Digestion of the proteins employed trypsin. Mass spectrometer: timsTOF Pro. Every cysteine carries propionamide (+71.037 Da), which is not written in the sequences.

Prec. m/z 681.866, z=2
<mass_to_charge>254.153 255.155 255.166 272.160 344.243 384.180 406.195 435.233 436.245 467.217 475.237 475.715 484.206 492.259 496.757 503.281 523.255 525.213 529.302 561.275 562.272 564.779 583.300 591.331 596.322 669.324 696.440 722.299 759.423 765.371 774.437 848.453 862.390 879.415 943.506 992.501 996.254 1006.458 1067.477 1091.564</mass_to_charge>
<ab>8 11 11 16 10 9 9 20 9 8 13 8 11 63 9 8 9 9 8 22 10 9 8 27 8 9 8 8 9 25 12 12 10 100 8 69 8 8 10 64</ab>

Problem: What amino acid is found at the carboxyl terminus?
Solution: R (arginine).

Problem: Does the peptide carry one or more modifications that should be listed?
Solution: None.

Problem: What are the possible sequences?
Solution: ATVVLNCVGPYR (99%)

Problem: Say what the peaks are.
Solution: 254.153 [b3-H2O] | 272.160 [b3] | 435.233 [y3] | 475.237 [y4-NH3] | 492.259 [y4] | 496.757 [y8 2+] | 591.331 [y5] | 765.371 [y6] | 862.390 [y7-NH3] | 879.415 [y7] | 992.501 [y8] | 1091.564 [y9]

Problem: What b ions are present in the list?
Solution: b3.

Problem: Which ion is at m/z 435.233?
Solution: The identity of the m/z 435.233 peak is y3: the last 3 residues (PYR), charge 1+.